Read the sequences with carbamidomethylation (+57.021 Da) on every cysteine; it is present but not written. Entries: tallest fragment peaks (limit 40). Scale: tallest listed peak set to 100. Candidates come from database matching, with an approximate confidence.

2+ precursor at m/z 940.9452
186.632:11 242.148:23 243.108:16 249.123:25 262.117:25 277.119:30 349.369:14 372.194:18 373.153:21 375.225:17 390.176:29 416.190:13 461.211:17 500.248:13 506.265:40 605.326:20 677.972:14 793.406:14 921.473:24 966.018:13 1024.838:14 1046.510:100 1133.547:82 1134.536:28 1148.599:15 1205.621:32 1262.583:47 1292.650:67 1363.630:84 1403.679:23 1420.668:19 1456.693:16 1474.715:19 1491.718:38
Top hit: EFLQTESPESTELQSR
Confidence: fairly high
Runners-up: none close
Elemental formula: C79H125N21O32; Intensity explained: 43%; Cleavages seen: 5 of 15; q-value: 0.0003; Protein: Nesprin-2 (SYNE2, Q8WXH0); Order not fixed by the main ion series: E1-F2, L3-Q4, P8-R16
Fragment assignments:
186.632 11 ?
242.148 23 int(LQ)
243.108 16 ?
249.123 25 a2
262.117 25 ?
277.119 30 b2
349.369 14 ?
372.194 18 b3-H2O
373.153 21 ?
375.225 17 ?
390.176 29 ?
416.190 13 ?
461.211 17 ?
500.248 13 b4-H2O
506.265 40 ?
605.326 20 ?
677.972 14 ?
793.406 14 ?
921.473 24 ?
966.018 13 ?
1024.838 14 ?
1046.510 100 y9
1133.547 82 y10
1134.536 28 ?
1148.599 15 ?
1205.621 32 ?
1262.583 47 y11
1292.650 67 ?
1363.630 84 y12
1403.679 23 ?
1420.668 19 ?
1456.693 16 ?
1474.715 19 ?
1491.718 38 ?

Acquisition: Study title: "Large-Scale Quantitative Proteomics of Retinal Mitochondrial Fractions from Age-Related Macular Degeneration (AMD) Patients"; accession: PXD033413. Biological source: Homo sapiens. Experimental condition: material: retinal pigment epithelium, organelle-enriched fraction; clinical group: no AMD (Minnesota Grading System stage 1). Digestion protease: trypsin. Which instrument? Orbitrap Fusion Lumos.